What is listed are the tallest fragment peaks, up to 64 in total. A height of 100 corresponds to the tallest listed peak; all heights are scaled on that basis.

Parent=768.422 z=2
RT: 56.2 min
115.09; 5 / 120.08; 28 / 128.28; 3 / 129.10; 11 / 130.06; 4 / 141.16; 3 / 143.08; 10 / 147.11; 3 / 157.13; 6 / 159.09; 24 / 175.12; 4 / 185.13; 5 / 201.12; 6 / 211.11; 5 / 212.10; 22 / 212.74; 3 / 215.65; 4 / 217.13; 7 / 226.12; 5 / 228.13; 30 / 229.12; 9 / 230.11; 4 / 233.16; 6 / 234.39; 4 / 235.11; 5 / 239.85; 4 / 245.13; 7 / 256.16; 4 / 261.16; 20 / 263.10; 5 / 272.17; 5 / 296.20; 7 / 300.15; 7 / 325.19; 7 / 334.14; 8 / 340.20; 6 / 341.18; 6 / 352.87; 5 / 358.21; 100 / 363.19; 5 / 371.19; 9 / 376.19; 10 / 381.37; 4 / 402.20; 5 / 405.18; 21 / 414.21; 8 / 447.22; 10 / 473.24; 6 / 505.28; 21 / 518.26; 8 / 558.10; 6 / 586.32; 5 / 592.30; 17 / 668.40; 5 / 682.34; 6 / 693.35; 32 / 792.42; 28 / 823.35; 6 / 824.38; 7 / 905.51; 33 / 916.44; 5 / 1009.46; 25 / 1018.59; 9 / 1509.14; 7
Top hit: AALDFILVTSFPNK
Match confidence: 99%
Molecular formula: C73H114N16O20
Share of listed intensity explained: 64%
Bonds covered: 12 of 13
Organism: Homo sapiens
Precursor neutral mass: 1534.829 Da
Fragment ions:
| m/z | ion |
|---|---|
| 358.21 | y3 |
| 905.51 | y8 |
| 693.35 | y6 |
| 792.42 | y7 |
| 120.08 | imm F |
| 212.10 | int PN |
| 505.28 | y4 |
| 261.16 | y2 |
| 592.30 | y5 |
| 129.10 | y1-H2O |
| 376.19 | int LDF |
| 447.22 | int ALDF |
| 143.08 | b2 |
| 229.12 | int LD |
| 371.19 | b4 |
| 1018.59 | y9 |
| 518.26 | b5 |
| 300.15 | int ALD |
| 217.13 | int FP-CO |
| 245.13 | int FP |
| 340.20 | y3-H2O |
| 341.18 | y3-NH3 |
| 157.13 | int AL-CO |
| 201.12 | int VT |
| 263.10 | int DF |
| 185.13 | int AL |
| 115.09 | a2 |
| 235.11 | int SF |
| 256.16 | b3 |
| 147.11 | y1 |

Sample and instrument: Species sampled: Homo sapiens. The data were collected using HCD fragmentation.